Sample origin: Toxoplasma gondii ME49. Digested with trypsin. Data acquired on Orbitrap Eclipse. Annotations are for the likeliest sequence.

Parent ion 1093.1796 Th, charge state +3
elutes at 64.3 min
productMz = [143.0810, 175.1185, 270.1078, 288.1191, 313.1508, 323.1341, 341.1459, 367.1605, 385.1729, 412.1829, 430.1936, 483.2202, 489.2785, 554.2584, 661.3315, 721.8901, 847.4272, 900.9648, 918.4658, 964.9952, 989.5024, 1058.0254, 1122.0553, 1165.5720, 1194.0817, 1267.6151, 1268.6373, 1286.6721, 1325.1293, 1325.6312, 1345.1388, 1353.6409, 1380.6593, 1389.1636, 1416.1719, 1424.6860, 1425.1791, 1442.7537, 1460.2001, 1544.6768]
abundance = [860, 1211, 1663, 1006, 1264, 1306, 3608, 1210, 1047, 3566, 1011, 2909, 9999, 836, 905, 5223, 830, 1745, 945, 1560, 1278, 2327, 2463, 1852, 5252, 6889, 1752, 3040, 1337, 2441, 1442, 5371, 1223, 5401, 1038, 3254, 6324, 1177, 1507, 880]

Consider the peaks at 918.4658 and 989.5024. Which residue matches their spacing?
They sit 71.0366 apart, and that matches alanine (A) (residue mass 71.0371).

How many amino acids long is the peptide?
36 residues.

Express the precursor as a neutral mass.
3276.517 Da, which is the difference m/z − 1.00728 multiplied by 3.

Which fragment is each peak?
143.0810  int(AA)
175.1185  y1
270.1078  b3-18
288.1191  b3
341.1459  b4-18
412.1829  b5-18
430.1936  b5
483.2202  b6-18
489.2785  y5
554.2584  b7-18
661.3315  y7
721.8901  y15(2+)
847.4272  y9
900.9648  y19(2+)
918.4658  y10
964.9952  y20(2+)
989.5024  y11
1058.0254  y22(2+)
1122.0553  y24(2+)
1165.5720  y25(2+)
1194.0817  y26(2+)
1267.6151  y27(2+)
1286.6721  y14
1325.1293  y28(2+)
1325.6312  y28(2+)+i
1345.1388  y29-17(2+)
1353.6409  y29(2+)
1389.1636  y30(2+)
1416.1719  y31-17(2+)
1424.6860  y31(2+)
1425.1791  y31(2+)+i
1460.2001  y32(2+)

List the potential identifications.
1) EGTAAAAGDFGSGAGEQGSVDRPTVAASVGDSGLGR | 99%

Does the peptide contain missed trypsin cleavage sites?
No site was missed.

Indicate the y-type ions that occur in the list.
y1, y5, y7, y9, y10, y11, y14, y15, y19, y20, y22, y24, y25, y26, y27, y28, y29, y30, y31 and y32.